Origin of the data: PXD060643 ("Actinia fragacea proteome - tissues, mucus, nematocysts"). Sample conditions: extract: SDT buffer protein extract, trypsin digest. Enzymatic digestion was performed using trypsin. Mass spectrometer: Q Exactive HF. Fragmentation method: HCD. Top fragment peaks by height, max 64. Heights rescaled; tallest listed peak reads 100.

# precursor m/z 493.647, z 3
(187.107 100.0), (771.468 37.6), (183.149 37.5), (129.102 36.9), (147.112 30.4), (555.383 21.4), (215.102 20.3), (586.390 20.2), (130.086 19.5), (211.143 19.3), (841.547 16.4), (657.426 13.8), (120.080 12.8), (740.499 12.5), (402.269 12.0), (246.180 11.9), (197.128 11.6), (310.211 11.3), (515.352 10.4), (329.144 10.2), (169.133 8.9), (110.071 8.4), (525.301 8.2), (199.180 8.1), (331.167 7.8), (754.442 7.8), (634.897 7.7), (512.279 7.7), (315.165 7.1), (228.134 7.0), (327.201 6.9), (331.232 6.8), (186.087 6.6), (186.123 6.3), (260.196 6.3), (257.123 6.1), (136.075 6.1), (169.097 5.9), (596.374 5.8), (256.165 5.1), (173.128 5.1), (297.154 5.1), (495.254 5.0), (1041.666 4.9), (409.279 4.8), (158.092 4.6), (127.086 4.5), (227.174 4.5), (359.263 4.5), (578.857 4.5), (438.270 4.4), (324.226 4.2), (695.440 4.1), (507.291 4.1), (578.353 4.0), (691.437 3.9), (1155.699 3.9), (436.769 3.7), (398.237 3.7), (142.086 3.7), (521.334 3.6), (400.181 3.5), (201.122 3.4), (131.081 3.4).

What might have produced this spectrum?
  PLLNSLTGKPVIVK (99%)

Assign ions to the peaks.
mz,ion
129.102,y1-H2O
130.086,y1-NH3
147.112,y1
183.149,a2
211.143,b2
246.180,y2
297.154,internal LNS-H2O
310.211,internal PVI
315.165,internal LNS
324.226,b3
359.263,y3
409.279,internal PVIV
438.270,b4
507.291,b5-H2O
521.334,y10(2+)
525.301,b5
555.383,y5
578.353,y11(2+)
578.857,y11(2+) isotope
634.897,y12(2+)
691.437,y13(2+)
740.499,y7
841.547,y8
1041.666,y10
1155.699,y11

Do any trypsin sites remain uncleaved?
Zero missed sites.

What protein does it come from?
Sm protein F (LOC116305931, A0A6P8IWL6, Actinia tenebrosa), residues 10 to 23.